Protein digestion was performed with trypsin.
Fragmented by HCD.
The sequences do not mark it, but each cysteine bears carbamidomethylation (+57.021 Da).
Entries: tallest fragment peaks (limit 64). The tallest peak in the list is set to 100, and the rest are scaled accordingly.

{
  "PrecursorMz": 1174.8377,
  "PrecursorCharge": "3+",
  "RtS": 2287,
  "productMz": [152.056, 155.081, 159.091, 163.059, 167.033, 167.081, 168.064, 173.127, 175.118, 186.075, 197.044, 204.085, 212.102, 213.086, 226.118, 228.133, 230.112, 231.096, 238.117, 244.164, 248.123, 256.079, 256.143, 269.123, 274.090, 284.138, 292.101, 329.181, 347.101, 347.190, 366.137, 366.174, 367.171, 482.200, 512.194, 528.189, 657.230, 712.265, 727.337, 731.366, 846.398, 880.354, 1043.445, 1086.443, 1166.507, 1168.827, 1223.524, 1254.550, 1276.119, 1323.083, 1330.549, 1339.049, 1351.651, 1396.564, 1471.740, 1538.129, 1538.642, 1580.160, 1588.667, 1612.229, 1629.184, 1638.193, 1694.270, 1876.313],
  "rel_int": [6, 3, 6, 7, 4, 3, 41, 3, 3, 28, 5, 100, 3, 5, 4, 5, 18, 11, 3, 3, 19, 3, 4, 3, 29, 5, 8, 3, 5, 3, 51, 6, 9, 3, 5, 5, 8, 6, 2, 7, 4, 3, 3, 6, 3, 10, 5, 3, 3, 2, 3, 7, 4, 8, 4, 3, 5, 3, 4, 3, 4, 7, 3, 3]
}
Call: ADCPPGNPAPTSNHGPDATEAEEDFVDPWTVQT (90%)
Modifications: only the fixed ones
Molecular formula: C150H216N40O57S
Precursor mass error: -1.2 ppm
Residues the ladder does not order: A1-C3, P4-N7, P8-A9, P10-V26, P28-W29, Q32-T33
Explained peaks:
248.12: y2 +QT
347.19: y3 +V
731.37: y6 +PWT
846.40: y7 +D
347.10: b3 +ADC
712.27: b7
880.35: b9 +PA
1339.05: b26²⁺
1396.56: b27²⁺ +D
1538.13: b29²⁺ +PW
1588.67: b30²⁺ +T
1638.19: b31²⁺ +V
230.11: y2-H2O
231.10: y2-NH3
329.18: y3-H2O
1330.55: b26-NH3²⁺
1580.16: b30-NH3²⁺
1629.18: b31-H2O²⁺
1168.83: prec-H2O³⁺
269.12: int PGN
366.17: int PPGN
159.09: imm(W)
1538.64: b29²⁺+i